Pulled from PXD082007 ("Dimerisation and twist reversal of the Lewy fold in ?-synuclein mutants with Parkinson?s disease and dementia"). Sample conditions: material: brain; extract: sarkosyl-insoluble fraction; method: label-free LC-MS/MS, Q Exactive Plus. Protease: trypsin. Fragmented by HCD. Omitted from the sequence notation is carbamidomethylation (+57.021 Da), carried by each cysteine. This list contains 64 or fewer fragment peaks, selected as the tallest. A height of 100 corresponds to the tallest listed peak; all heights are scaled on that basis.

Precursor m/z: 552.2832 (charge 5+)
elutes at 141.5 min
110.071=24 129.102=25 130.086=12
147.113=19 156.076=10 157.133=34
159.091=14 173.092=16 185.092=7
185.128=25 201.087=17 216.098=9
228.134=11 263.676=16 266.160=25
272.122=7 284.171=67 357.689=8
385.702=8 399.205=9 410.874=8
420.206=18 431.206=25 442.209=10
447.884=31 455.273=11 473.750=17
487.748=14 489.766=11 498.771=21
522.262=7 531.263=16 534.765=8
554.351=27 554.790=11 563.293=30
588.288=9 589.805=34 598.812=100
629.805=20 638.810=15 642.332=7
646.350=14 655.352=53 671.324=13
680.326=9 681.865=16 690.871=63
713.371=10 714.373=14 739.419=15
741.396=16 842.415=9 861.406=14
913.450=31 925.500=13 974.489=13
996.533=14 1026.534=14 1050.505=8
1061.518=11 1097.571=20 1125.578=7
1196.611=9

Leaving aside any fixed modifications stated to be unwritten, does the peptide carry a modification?
Yes, record oxidation on M7.

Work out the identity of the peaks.
147.11 y1 +K, 284.17 y2 +H, 739.42 y6, 925.50 y7 +W, 996.53 y8 +A, 498.77 y8++, 1125.58 y9 +E, 563.29 y9++, 1196.61 y10 +A, 598.81 y10++, 655.35 y11++ +I, 690.87 y12++ +A, 741.40 y13++ +T, 228.13 b2 +VQ, 455.27 b4 +RA, 714.37 b6 +VC, 357.69 b6++, 861.41 b7 +M(ox), 431.21 b7++, 974.49 b8 +L, 487.75 b8++, 1061.52 b9 +S, 531.26 b9++, 588.29 b10++ +N, 638.81 b11++ +T, 129.10 y1-H2O, 130.09 y1-NH3, 266.16 y2-H2O, 489.77 y8-H2O++, 589.81 y10-H2O++, 646.35 y11-H2O++, 681.87 y12-H2O++, 522.26 b9-H2O++, 629.81 b11-H2O++, 680.33 b12-H2O++, 157.13 int(AI-CO), 173.09 int(TA), 185.13 int(AI), 201.09 int(AE), 216.10 int(NT), 272.12 int(AEA), 110.07 imm(H), 159.09 imm(W)

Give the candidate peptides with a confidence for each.
VQRAVCM(ox)LSNTTAIAEAWARLDHK
P(correct): 99%

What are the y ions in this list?
y1, y2, y6, y7, y8, y9, y10, y11, y12 and y13.

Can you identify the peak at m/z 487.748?
mz=487.748; ion=b8++; description=the first 8 residues (VQRAVCML), charge 2+